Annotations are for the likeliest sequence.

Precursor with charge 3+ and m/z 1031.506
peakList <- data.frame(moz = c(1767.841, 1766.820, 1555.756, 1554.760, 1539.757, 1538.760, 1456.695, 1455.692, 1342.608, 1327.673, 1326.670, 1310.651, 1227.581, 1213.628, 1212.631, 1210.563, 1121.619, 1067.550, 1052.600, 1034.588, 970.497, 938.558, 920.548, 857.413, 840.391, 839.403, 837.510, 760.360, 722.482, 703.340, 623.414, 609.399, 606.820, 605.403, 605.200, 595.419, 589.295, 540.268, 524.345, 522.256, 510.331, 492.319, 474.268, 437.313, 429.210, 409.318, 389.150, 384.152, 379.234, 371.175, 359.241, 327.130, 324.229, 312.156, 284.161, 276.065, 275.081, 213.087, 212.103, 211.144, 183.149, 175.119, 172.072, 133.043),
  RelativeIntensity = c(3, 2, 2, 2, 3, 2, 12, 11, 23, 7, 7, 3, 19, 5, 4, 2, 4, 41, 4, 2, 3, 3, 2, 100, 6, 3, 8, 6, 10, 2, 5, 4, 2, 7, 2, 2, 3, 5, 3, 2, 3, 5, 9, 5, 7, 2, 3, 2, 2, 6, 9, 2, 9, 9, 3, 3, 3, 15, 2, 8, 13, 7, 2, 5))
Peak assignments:
175.119 → y1
359.241 → y3
474.268 → y4
589.295 → y5
703.340 → y6
760.360 → y7
857.413 → y8
429.210 → y8++
970.497 → y9
1067.550 → y10
1227.581 → y11
1342.608 → y12
1455.692 → y13
1554.760 → y14
211.144 → b2
324.229 → b3
437.313 → b4
524.345 → b5
623.414 → b6
722.482 → b7
837.510 → b8
938.558 → b9
1052.600 → b10
1212.631 → b11
1326.670 → b12
1538.760 → b14
839.403 → y8-H2O
840.391 → y8-NH3
1210.563 → y11-NH3
605.403 → b6-H2O
920.548 → b9-H2O
1034.588 → b10-H2O
183.149 → a2
409.318 → a4
595.419 → a6
172.072 → int GN
212.103 → int NP
213.087 → int PD
275.081 → int NC(+57.02)
276.065 → int DC(+57.02)
312.156 → int PDV
327.130 → int NPD
371.175 → int C(+57.02)PI
384.152 → int PGND
389.150 → int IDC(+57.02)
510.331 → int PIISV
540.268 → int PDVID
609.399 → int PIISVV
133.043 → immonium C(cam)
1213.628 → b11 13C
1327.673 → b12 13C
1456.695 → y13 13C
1539.757 → b14 13C
1555.756 → y14 13C
Putative peptide: IPIISVVDTNC(+57.02)NPDVIDC(+57.02)PIPGNDDAIR
Confidence in the match: 0.99
Modifications: carbamidomethylation on C11 and carbamidomethylation on C18
Formula: C131H214N36O46S2
Theoretical neutral mass: 3091.4954 Da
Explained intensity: 94%
Bond coverage: 24 of 27
Measured neutral mass: 3091.496 Da
Order not shown by the fragments: I1-P2, P13-D14, A26-I27

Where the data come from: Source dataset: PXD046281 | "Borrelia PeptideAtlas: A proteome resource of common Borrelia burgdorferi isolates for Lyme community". Sample species: Borreliella burgdorferi. Sample conditions: run type: fraction series; strain: B31-5A4; extract: total proteome, high pH reversed-phase fractionation; fraction: fraction 13.